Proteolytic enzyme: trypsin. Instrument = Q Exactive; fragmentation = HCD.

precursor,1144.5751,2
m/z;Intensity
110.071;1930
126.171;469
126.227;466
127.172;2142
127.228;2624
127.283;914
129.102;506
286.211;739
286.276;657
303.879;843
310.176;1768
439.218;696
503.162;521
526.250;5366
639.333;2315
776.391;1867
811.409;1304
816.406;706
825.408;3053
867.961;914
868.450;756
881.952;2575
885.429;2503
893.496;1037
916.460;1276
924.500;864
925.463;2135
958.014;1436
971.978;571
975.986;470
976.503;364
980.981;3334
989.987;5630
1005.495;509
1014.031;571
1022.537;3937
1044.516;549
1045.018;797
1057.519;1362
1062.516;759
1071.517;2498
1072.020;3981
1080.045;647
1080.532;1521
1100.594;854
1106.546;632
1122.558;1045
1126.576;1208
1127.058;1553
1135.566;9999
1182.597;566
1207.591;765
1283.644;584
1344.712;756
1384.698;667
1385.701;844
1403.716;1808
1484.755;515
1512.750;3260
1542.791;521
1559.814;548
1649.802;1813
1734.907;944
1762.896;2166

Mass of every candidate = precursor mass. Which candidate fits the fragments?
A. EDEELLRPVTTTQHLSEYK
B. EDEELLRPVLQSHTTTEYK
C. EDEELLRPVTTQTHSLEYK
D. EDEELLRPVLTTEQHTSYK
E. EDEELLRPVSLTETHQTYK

EDEELLRPVTTTQHLSEYK, option A. Ion matches (b and y): 27 for A, 14 for B, 23 for C, 12 for D and 12 for E.

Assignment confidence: 99%
Assigned peaks: 110.071 is H immonium | 129.102 is y1-H2O | 310.176 is y2 | 439.218 is y3 | 503.162 is b4 | 526.250 is y4 | 639.333 is y5 | 776.391 is y6 | 816.406 is b14-H2O++ | 825.408 is b14++ | 881.952 is b15++ | 885.429 is b7 | 893.496 is y15++ | 916.460 is b16-H2O++ | 925.463 is b16++ | 958.014 is y16++ | 980.981 is b17-H2O++ | 989.987 is b17++ | 1005.495 is y8 | 1014.031 is y17-NH3++ | 1022.537 is y17++ | 1062.516 is b18-H2O++ | 1071.517 is b18++ | 1072.020 is b18++ isotope | 1080.045 is y18++ | 1106.546 is y9 | 1135.566 is precursor-H2O++ | 1182.597 is b10 | 1207.591 is y10 | 1283.644 is b11 | 1384.698 is b12 | 1385.701 is y12-H2O | 1403.716 is y12 | 1484.755 is a13 | 1512.750 is b13 | 1542.791 is y13-NH3 | 1559.814 is y13 | 1649.802 is b14 | 1734.907 is a15 | 1762.896 is b15